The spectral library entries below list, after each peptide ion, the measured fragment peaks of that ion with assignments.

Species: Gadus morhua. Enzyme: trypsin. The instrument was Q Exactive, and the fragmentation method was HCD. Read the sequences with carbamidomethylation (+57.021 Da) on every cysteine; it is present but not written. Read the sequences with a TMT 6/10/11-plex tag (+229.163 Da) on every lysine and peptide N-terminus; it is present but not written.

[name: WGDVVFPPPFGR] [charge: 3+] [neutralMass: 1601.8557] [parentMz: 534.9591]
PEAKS
588.297: 100 <b3>, 120.081: 73 <F immonium>, 687.366: 55 <b4>, 670.367: 40 <y6>, 573.314: 39 <y5>,
230.170: 36 <intact tag>, 786.434: 27 <b5>, 476.261: 25 <y4>, 248.181: 19, 287.160: 18 <y5^2>,
217.133: 12 <int FP-CO>, 125.278: 11, 175.119: 11 <y1>, 125.240: 10, 758.439: 10 <a5>,
197.468: 10, 376.275: 9, 817.435: 9 <y7>, 643.397: 9, 404.259: 9,
544.329: 9, 556.287: 8 <y5-NH3>, 513.282: 8, 184.073: 8, 354.223: 8,
335.687: 8 <y6^2>, 605.340: 7, 458.272: 7, 659.371: 7 <a4>, 110.072: 7,
136.076: 6, 501.038: 6, 416.229: 6, 125.220: 6, 255.145: 6,
403.757: 5, 524.831: 5, 245.128: 5 <int FP>, 414.291: 5, 614.407: 4,
417.212: 4, 389.760: 4, 459.234: 4 <y4-NH3>, 885.522: 4, 195.113: 4 <int PP>,
125.229: 4, 524.329: 4, 526.318: 4, 125.260: 4, 718.425: 4,
238.634: 4 <y4^2>, 159.092: 4 <W immonium>, 529.318: 4, 125.249: 4, 728.427: 4,
125.296: 4, 125.317: 4, 416.247: 4 <b1>, 756.481: 4, 627.410: 3,
158.092: 3 <y1-NH3>, 473.270: 3 <b2>, 847.464: 3, 344.213: 3
//
Confidence in the match: secure, 99%

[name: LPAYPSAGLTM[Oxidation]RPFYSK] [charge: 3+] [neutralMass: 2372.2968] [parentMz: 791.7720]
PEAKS
230.170: 100 <intact tag>, 984.533: 71 <y16-CH4SO^2 13C>, 343.254: 60 <b1>, 248.180: 57, 984.032: 53 <y16-CH4SO^2>,
770.439: 44 <precursor-CH4SO^3>, 315.259: 36 <a1>, 818.455: 26 <y13-CH4SO^2>, 870.492: 18 <y5>, 674.407: 17 <b4>,
169.097: 17, 376.275: 14 <y1>, 110.071: 14, 1636.904: 11 <y13-CH4SO 13C>, 542.310: 11,
692.444: 11, 120.081: 11 <F immonium>, 136.076: 10 <Y immonium>, 900.488: 10, 1425.719: 10,
1635.903: 10 <y13-CH4SO>, 390.200: 10, 1016.532: 9 <y16^2 13C>, 511.344: 9 <b3>, 1424.715: 9,
899.987: 8, 1076.592: 8, 716.440: 8, 715.437: 7, 175.119: 7,
125.240: 7, 1427.730: 7, 503.284: 6, 646.411: 6 <a4>, 125.298: 6,
936.008: 6, 463.307: 6 <y2>, 173.149: 6, 1809.930: 6, 332.160: 6 <int PAY>,
125.222: 6, 501.044: 6, 125.278: 6, 616.369: 5, 850.956: 5 <y13^2 13C>,
176.159: 5, 879.502: 5, 188.159: 5, 141.102: 5, 125.243: 5,
544.373: 5, 626.370: 5 <y3>, 125.281: 4, 1193.651: 4, 1016.030: 4 <y16^2>,
704.356: 4, 490.320: 4, 720.412: 4, 125.318: 4, 1041.075: 4,
229.167: 4, 850.454: 4 <y13^2>, 1079.568: 3, 967.487: 3
//
Confidence in the match: secure, 99%

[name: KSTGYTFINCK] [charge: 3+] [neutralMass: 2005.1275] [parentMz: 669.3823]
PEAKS
248.181: 100, 230.170: 42 <intact tag>, 110.072: 20, 376.276: 18 <y1>, 650.350: 17 <y3>,
120.081: 17 <F immonium>, 548.824: 13 <b6^2>, 622.860: 9 <b7^2 13C>, 125.283: 9, 622.358: 8 <b7^2>,
125.247: 8, 498.300: 7 <b5^2>, 926.513: 7, 925.009: 7, 136.076: 6 <Y immonium>,
125.226: 6, 484.303: 6, 636.900: 6, 2004.248: 6, 608.359: 6,
534.827: 6, 536.306: 5 <y2>, 247.178: 5, 501.069: 5, 557.325: 5,
125.244: 5, 763.433: 5 <y4>, 125.286: 4, 175.119: 4, 125.305: 4,
1333.403: 4, 500.907: 4, 501.216: 4, 664.044: 4 <precursor-NH3^3 13C>, 125.264: 4,
125.255: 4, 361.025: 3, 125.294: 3, 125.323: 3, 633.323: 3 <y3-NH3>,
125.217: 3, 186.153: 3, 490.319: 3, 539.818: 3 <b6-H2O^2>, 910.500: 3 <y5>,
319.184: 3, 663.711: 3 <precursor-NH3^3>, 526.811: 3, 603.884: 3, 125.276: 3,
1741.628: 2, 359.028: 2, 1096.639: 2 <b6>, 967.597: 2, 188.160: 2,
678.902: 2 <b8^2>, 176.160: 2, 1011.550: 2 <y6>, 661.041: 2, 138.055: 2,
125.342: 2, 1053.555: 2, 374.260: 2, 780.392: 2
//
Confidence in the match: secure, 99%

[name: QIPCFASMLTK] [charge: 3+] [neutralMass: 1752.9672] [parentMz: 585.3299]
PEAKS
471.313: 100 <b2>, 477.323: 88 <y2>, 120.081: 83 <F immonium>, 728.397: 59 <b4>, 590.408: 55 <y3>,
376.276: 53 <y1>, 358.229: 36 <b1>, 637.387: 36, 230.170: 32 <intact tag>, 808.480: 19 <y5>,
1015.523: 17 <b7-H2O>, 875.465: 16 <b5>, 248.181: 15, 700.402: 11 <a4>, 443.318: 11 <a2>,
1033.534: 10 <b7>, 721.449: 10 <y4>, 293.200: 8, 392.731: 8, 125.283: 7,
847.470: 7 <a5>, 489.360: 7, 946.502: 7 <b6>, 125.244: 7, 795.456: 7,
115.087: 7, 429.266: 7, 572.397: 7 <y3-H2O>, 364.702: 7, 813.468: 7,
258.091: 7 <int PC>, 110.072: 6, 284.686: 6, 760.513: 5, 230.096: 5 <int PC-CO>,
143.082: 5, 191.085: 5 <int SM-CO>, 879.517: 5 <y6>, 330.234: 4 <a1>, 125.301: 4,
470.310: 4, 790.469: 4 <y5-H2O>, 288.134: 4, 433.297: 4, 222.163: 4,
167.082: 4, 136.076: 4, 263.663: 4, 219.080: 4 <int SM>, 319.197: 4,
487.308: 4, 639.403: 4, 438.236: 3, 125.234: 3, 125.264: 3,
217.137: 3, 708.424: 3, 476.322: 3, 375.272: 3, 389.226: 3,
405.159: 3 <int PCF>, 350.704: 3, 215.139: 3 <int LT>, 125.255: 3
//
Confidence in the match: secure, 99%

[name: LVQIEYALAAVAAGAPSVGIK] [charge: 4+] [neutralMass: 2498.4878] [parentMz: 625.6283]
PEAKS
546.381: 100 <y3>, 812.508: 89 <b5>, 376.275: 63 <y1>, 136.076: 59 <Y immonium>, 523.808: 51,
829.534: 50 <y6>, 1046.608: 47 <b7>, 570.381: 41 <b3>, 488.289: 34, 683.465: 26 <b4>,
580.349: 24, 406.757: 22 <y6-NH3^2>, 975.571: 21 <b6>, 489.359: 21 <y2>, 732.482: 20 <y5>,
615.868: 20, 645.449: 20 <y4>, 415.270: 18 <y6^2>, 230.170: 14 <intact tag>, 120.081: 13,
185.092: 12 <int PS>, 724.455: 11, 442.322: 11 <b2>, 200.103: 11 <int AAG>, 271.140: 9 <int AAGA>,
167.081: 9 <int PS-H2O>, 596.396: 8, 957.594: 7 <y8>, 157.097: 7 <int VG>, 242.150: 7 <int QI>,
342.236: 7, 256.165: 7 <int ALA>, 266.150: 7 <int PSV-H2O>, 651.386: 6, 342.176: 6,
143.118: 6 <int AV-CO>, 185.128: 6 <int AL>, 343.254: 5 <b1>, 171.113: 5 <int AV>, 285.694: 5,
1159.692: 5 <b8>, 370.208: 5, 248.181: 4, 483.312: 4, 341.181: 4 <int PSVG>,
441.245: 4, 263.139: 4, 243.145: 4, 235.107: 4 <int YA>, 125.283: 4,
299.171: 4 <int VAAG>, 871.523: 4, 125.244: 4, 1230.729: 4 <b9>, 143.081: 4 <int AA>,
811.519: 4 <y6-H2O>, 742.466: 4, 313.187: 4 <int AAVA>, 325.187: 4, 396.224: 4,
284.160: 4 <int PSV>, 1301.766: 3 <b10>, 169.097: 3 <int AP>, 545.378: 3
//
Confidence in the match: secure, 99%

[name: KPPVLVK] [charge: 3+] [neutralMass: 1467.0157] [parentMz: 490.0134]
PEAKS
248.181: 100, 230.170: 59 <intact tag>, 110.072: 37, 376.276: 27 <y1>, 120.081: 19,
881.603: 13 <y6>, 175.119: 11, 280.220: 10, 588.429: 10 <y3>, 587.429: 9 <b1>,
457.826: 9, 294.218: 9 <b1^2>, 475.344: 9 <y2>, 441.305: 8 <y6^2>, 159.092: 8,
125.252: 7, 440.804: 6 <b4^2>, 136.076: 6, 343.255: 6, 426.807: 6,
523.344: 5, 655.955: 5, 197.986: 5, 657.459: 5, 415.250: 5,
386.260: 5, 784.550: 5 <y5>, 497.347: 4 <b5^2>, 176.160: 4, 329.239: 4,
125.292: 4, 188.160: 4, 457.298: 4, 559.434: 3 <a1>, 247.177: 3,
529.294: 3, 169.134: 3, 429.303: 3, 247.197: 3, 125.242: 3,
125.289: 3, 173.150: 3, 289.207: 3, 301.207: 3, 655.455: 3,
315.260: 3, 342.744: 3 <b2^2>, 501.080: 3, 287.192: 3, 155.082: 3,
125.311: 3, 687.498: 2 <y4>, 197.129: 2, 186.153: 2, 313.243: 2,
416.260: 2, 619.934: 2, 125.231: 2, 442.323: 2, 447.259: 2,
158.092: 2, 407.265: 2 <int PPVL>, 169.097: 2, 473.291: 2
//
Confidence in the match: secure, 99%